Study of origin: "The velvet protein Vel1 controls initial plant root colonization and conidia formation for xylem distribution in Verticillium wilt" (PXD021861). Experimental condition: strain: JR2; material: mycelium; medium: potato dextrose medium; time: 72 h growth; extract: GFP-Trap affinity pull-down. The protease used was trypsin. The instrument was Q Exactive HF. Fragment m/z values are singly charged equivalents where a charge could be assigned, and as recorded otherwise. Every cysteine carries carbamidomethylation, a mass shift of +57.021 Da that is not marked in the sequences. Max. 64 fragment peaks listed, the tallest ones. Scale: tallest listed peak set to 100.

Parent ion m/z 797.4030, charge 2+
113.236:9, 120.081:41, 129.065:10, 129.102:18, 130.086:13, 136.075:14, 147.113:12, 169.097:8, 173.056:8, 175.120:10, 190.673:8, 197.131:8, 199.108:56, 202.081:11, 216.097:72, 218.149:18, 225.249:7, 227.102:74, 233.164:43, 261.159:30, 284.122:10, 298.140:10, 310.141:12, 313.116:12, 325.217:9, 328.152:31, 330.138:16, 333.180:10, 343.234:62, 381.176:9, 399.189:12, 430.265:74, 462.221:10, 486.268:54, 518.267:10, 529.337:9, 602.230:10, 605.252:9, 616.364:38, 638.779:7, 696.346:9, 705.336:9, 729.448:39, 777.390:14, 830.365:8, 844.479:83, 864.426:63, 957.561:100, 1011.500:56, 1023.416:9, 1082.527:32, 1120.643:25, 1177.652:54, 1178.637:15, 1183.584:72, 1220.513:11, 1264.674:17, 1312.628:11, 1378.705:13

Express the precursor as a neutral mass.
Using (m/z − 1.00728) × 2, the mass is 1592.791 Da.

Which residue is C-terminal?
Residue: lysine (K).

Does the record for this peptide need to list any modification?
None.

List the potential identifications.
LAPETAFSTTLEDAK
Posterior probability: 99%

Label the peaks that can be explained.
120.08 is imm. F | 129.10 is y1-H2O | 130.09 is y1-NH3 | 147.11 is y1 | 218.15 is y2 | 298.14 is int APE | 310.14 is int PET-H2O | 328.15 is int PET | 333.18 is y3 | 399.19 is int APET | 462.22 is y4 | 696.35 is y13-H2O(2+) | 705.34 is y13(2+) | 777.39 is y7 | 864.43 is y8 | 1011.50 is y9 | 1082.53 is y10 | 1183.58 is y11 | 1312.63 is y12

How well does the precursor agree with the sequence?
We calculate m/z 797.4040, so the error is -1.2 ppm.

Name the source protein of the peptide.
Early meiotic induction protein 1 (BJF96_g301, A0A2J8CH99), residues 201 to 215.

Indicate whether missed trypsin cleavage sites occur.
Missed cleavages: none.